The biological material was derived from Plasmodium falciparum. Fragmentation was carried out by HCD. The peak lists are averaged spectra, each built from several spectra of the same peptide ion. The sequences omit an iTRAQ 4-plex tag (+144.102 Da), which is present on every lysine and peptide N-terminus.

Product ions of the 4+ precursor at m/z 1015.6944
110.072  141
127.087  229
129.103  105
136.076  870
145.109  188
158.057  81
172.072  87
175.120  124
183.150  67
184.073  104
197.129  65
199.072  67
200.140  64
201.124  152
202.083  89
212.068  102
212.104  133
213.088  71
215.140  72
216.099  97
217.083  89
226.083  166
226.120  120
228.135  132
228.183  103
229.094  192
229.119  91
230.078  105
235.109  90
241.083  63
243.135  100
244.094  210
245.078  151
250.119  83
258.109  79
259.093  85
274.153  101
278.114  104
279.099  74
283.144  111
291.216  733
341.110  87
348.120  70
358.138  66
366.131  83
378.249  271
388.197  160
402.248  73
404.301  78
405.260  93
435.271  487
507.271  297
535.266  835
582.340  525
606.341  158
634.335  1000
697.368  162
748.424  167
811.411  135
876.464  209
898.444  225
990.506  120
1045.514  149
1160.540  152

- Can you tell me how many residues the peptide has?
  It contains 31 residues.

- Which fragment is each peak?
  136.076: Y immonium; 145.109: tag ion; 184.073: int SN-H2O; 200.140: int IN-CO; 201.124: int DI-CO; 202.083: int SN; 215.140: int IE-CO; 216.099: int EN-CO; 217.083: int DE-CO; 226.083: int EN-H2O; 228.135: int IN; 229.094: int NN; 229.119: int DI; 230.078: int ND; 235.109: int FS; 241.083: int EE-H2O; 243.135: int IE; 244.094: int EN; 245.078: int DE; 250.119: int NY-CO; 259.093: int EE; 274.153: b1; 278.114: int NY; 279.099: int YD; 291.216: y1; 348.120: int YSD-H2O; 358.138: int ENN; 366.131: int YSD; 378.249: y2; 388.197: b2; 435.271: y3; 507.271: a3; 535.266: b3; 582.340: y4; 606.341: a4; 634.335: b4; 697.368: y5; 811.411: y6; 876.464: b6; 898.444: y7; 990.506: b7; 1045.514: y8; 1160.540: y9

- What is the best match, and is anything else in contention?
  - ENFVIENYDENNEEFYSDINNYDFSNDFGSK (very high)

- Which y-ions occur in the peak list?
  y1, y2, y3, y4, y5, y6, y7, y8 and y9.

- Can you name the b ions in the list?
  b1, b2, b3, b4, b6 and b7.

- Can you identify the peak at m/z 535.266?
  It is b3 at m/z 535.266: the first 3 residues (ENF), charge 1+.